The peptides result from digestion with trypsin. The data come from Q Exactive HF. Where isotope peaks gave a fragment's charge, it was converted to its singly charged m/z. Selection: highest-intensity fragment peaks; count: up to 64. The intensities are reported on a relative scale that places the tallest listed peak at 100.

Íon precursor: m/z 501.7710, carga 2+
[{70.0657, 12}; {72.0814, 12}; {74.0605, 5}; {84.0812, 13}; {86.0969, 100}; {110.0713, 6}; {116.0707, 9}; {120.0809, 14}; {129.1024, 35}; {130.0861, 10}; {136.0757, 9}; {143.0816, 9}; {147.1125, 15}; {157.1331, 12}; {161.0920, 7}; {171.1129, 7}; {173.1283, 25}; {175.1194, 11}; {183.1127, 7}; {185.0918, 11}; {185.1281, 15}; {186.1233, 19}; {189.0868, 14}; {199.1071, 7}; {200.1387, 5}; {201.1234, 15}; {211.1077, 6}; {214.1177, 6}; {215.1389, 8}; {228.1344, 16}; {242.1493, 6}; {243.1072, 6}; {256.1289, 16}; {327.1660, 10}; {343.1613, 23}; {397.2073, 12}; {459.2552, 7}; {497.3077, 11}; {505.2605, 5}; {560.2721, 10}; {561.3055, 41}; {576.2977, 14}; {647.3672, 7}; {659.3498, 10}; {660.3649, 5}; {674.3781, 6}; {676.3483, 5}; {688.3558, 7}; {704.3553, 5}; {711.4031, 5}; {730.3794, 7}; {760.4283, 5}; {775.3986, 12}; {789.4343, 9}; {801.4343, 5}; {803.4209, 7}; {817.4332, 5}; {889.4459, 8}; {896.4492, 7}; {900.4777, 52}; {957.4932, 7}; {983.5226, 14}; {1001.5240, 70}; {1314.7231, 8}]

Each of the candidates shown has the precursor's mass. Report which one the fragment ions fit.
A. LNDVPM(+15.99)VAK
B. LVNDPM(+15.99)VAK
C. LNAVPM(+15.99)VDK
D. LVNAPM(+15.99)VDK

A.

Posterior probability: 90%
Assignments: 70.0657 [immonium P]; 72.0814 [immonium V]; 84.0812 [immonium K-NH3]; 86.0969 [immonium L/I]; 129.1024 [y1-H2O]; 130.0861 [y1-NH3]; 147.1125 [y1]; 200.1387 [a2]; 201.1234 [y2-NH3]; 211.1077 [b2-NH3]; 228.1344 [b2]; 343.1613 [b3]; 497.3077 [y5-CH4SO]; 561.3055 [y5]; 660.3649 [y6]; 711.4031 [y7-CH4SO]; 775.3986 [y7]; 889.4459 [y8]